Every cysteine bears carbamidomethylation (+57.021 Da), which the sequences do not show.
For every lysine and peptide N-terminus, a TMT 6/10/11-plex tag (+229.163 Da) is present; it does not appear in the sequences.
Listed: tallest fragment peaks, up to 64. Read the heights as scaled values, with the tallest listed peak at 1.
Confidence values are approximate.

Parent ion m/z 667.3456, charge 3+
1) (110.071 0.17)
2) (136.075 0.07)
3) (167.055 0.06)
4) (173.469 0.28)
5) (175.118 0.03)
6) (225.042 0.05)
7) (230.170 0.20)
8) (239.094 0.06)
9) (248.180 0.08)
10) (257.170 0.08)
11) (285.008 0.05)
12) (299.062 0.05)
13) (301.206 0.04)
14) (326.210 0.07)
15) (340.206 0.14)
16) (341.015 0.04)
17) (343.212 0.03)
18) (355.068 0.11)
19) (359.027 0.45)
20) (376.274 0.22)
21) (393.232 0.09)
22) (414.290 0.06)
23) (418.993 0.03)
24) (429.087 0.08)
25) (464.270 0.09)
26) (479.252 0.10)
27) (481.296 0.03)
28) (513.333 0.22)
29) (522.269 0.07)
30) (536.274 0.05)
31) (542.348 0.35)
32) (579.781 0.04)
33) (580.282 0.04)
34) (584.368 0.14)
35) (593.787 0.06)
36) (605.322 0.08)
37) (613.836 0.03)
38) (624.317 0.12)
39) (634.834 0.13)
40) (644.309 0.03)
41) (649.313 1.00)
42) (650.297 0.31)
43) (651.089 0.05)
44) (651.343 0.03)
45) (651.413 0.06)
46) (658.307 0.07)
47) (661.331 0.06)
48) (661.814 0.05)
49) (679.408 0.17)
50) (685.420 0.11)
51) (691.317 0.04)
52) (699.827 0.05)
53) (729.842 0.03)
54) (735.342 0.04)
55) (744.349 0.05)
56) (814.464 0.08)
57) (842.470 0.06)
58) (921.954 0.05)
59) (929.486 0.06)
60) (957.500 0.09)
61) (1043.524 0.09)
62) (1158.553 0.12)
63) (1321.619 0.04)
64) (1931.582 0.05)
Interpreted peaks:
376.274	y1
513.333	y2
257.170	y2++
584.368	y3
685.420	y4
343.212	y4++
814.464	y5
929.486	y6
1043.524	y7
522.269	y7++
1158.553	y8
579.781	y8++
1321.619	y9
729.842	y10++
301.206	b1
414.290	b2
542.348	b3
679.408	b4
340.206	b4++
842.470	b5
957.500	b6
479.252	b6++
536.274	b7++
593.787	b8++
658.307	b9++
744.349	b11++
699.827	b10-H2O++
735.342	b11-H2O++
651.413	a4
110.071	imm. H
136.075	imm. Y
230.170	whole tag
580.282	y8++ isotope
ID: AIQHYN(deam)NDETAHK, very strong
Elemental formula: C81[13C]8H136N22[15N]2O28
Error: -0.8 ppm
Share of listed intensity explained: 46%
From protein: 2-oxoglutarate dehydrogenase, mitochondrial (CTHT_0001270, G0RZ09)
Taxon: Chaetomium thermophilum
Observed mass: 1999.015 Da
Residues the ladder does not order: none

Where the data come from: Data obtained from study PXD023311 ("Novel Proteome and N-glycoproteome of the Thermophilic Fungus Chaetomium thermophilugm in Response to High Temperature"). Species sampled: Thermochaetoides thermophila. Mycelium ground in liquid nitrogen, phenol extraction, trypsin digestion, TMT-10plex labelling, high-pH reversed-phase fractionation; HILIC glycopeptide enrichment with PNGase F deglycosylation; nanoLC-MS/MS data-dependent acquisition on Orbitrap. The proteins were cleaved with trypsin. MS instrument: Q Exactive Plus | fragmentation: HCD.